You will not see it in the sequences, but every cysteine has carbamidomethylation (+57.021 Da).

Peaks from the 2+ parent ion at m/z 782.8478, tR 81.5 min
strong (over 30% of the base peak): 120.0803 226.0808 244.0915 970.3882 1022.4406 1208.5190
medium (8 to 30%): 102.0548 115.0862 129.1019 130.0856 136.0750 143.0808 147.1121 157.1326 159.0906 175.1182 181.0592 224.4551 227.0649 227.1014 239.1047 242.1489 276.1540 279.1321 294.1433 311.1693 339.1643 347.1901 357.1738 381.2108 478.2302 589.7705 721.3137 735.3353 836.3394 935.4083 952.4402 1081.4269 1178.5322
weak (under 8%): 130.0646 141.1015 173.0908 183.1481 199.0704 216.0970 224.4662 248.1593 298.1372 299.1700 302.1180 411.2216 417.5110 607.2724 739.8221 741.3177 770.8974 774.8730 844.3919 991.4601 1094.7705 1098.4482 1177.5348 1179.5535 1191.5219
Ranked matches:
- ENIWSVDNEMAEK (confidence 0.99)
Modifications: none
Formula: C66H101N17O25S
Monoisotopic mass: 1563.6875 Da
Backbone bonds with an ion: 11 of 12
Neutral mass: 1563.681 Da
Identified fragments: 102.0548 is a1, 129.1019 is y1-H2O, 130.0856 is y1-NH3, 147.1121 is y1, 159.0906 is immonium W, 216.0970 is a2, 226.0808 is b2-H2O, 227.0649 is b2-NH3, 244.0915 is b2, 276.1540 is y2, 339.1643 is b3-H2O, 347.1901 is y3, 357.1738 is b3, 478.2302 is y4, 607.2724 is y5, 721.3137 is y6, 836.3394 is y7, 935.4083 is y8, 1022.4406 is y9, 1208.5190 is y10
Probably co-isolated: LGQAAM[+15.9949]GQAFM[+15.9949]LQGGDCAESFK, charge 3, m/z 783.68; its peaks: 299.1700 is b3, 381.2108 is y3, 741.3177 is y6, 844.3919 is b9, 970.3882 is y9, 991.4601 is b10, 1098.4482 is y10

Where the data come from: The sample: organism: Arabidopsis thaliana; strain: Col-0; material: purified chloroplasts from rosette leaves; time: about 9 weeks after sowing; medium: potting mix, short day (10 h light); extract: PreOmics iST lysis, S-trap tryptic digest. Proteolysis was carried out with trypsin. Instrument and fragmentation method: Q Exactive HF, HCD.